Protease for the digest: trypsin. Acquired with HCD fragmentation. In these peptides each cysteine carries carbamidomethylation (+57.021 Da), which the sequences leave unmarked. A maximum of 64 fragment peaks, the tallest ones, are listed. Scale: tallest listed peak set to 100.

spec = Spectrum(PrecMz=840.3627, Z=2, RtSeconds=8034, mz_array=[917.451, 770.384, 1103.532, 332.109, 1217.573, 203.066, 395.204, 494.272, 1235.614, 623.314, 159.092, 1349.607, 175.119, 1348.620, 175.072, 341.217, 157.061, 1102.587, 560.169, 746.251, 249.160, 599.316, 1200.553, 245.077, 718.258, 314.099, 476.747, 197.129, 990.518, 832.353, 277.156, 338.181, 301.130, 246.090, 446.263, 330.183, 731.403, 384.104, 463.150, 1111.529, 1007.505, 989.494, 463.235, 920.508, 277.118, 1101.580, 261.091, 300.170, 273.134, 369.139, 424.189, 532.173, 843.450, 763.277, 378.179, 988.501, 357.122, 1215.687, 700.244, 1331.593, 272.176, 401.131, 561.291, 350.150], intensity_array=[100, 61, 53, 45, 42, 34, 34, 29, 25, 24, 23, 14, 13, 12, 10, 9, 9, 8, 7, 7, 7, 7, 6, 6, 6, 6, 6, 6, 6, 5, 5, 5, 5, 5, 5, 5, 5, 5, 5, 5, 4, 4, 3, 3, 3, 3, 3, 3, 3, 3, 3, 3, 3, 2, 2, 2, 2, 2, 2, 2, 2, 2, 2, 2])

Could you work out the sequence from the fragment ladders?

The precursor sits at m/z 840.3627 with charge 2+, so the neutral mass is 1678.711 Da.

For the y series, read from the C-terminus and start from water plus a proton (19.018):
y1 175.119: +156.101 = R
y2 338.181: +163.062 = Y
y3 395.204: +57.023 = G
y4 494.272: +99.068 = V
y5 623.314: +129.042 = E
y6 770.384: +147.070 = F
y7 917.451: +147.067 = F
y8 1103.532: +186.081 = W
y9 1217.573: +114.041 = N
y10 1348.620: +131.047 = M
Between the last y ion and the whole peptide (MH+): 331.10 = a stretch of undetermined residues

b series, N-terminal residue first, counted from a proton (1.007):
b2 203.066: +202.059 = a gap, perhaps A + M, or D + S
b3 332.109: +129.043 = E
b4 463.150: +131.041 = M
b6 763.277: +300.127 = a gap, perhaps H + Y, or N + W

Putting the steps together: [202.059]EMNWFFEVGYR. This is not a full sequence.

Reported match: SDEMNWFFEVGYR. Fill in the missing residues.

SD accounts for the 202.059 gap (calc. 202.059).
Peptide mass: 1678.709 Da (calculated).

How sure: 99%
Fragment ions: imm(W) 159.092 | a_2 175.072 | y_1 175.119 | b_2 203.066 | int. DE 245.077 | int. MN 246.090 | int. EM 261.091 | int. NW-CO 273.134 | int. FE 277.118 | int. NW 301.130 | b_3-H2O 314.099 | b_3 332.109 | y_2 338.181 | y_3-NH3 378.179 | y_3 395.204 | int. FFE 424.189 | b_4 463.150 | y_4 494.272 | b_5-NH3 560.169 | y_5 623.314 | b_6-NH3 746.251 | b_6 763.277 | y_6 770.384 | y_7 917.451 | y_8 1103.532 | y_9-NH3 1200.553 | y_9 1217.573 | y_10-NH3 1331.593 | y_10 1348.620